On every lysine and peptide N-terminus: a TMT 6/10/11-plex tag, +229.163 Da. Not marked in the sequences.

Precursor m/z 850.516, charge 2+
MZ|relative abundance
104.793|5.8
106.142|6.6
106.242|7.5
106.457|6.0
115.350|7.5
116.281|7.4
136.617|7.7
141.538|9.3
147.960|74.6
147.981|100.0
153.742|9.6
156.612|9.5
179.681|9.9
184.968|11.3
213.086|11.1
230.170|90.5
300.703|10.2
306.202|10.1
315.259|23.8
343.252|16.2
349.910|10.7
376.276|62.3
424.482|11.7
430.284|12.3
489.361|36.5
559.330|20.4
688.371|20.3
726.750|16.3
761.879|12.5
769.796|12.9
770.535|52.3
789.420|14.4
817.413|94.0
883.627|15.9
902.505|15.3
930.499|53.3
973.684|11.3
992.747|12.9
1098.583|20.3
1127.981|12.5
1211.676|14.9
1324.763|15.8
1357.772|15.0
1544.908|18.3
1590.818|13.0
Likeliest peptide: LSEEELPAILK
Confidence: 0.99
Molecular formula: C72[13C]8H136N14[15N]2O23 | Calculated monoisotopic mass: 1699.0173 Da | Explained intensity: 58% | Cleavages seen: 9 of 10 | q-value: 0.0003 | Measured neutral mass: 1699.017 Da | Order not shown by the fragments: P7-A8
Fragment matches: 376.276: y1, 489.361: y2, 770.535: y5, 883.627: y6, 1357.772: y10, 343.252: b1, 430.284: b2, 559.330: b3, 688.371: b4, 817.413: b5, 930.499: b6, 1098.583: b8, 1211.676: b9, 1324.763: b10, 315.259: a1, 789.420: a5, 902.505: a6, 230.170: tag ion

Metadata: Origin (species): Canis lupus familiaris. enzyme=trypsin. Spectra from Orbitrap Fusion Lumos.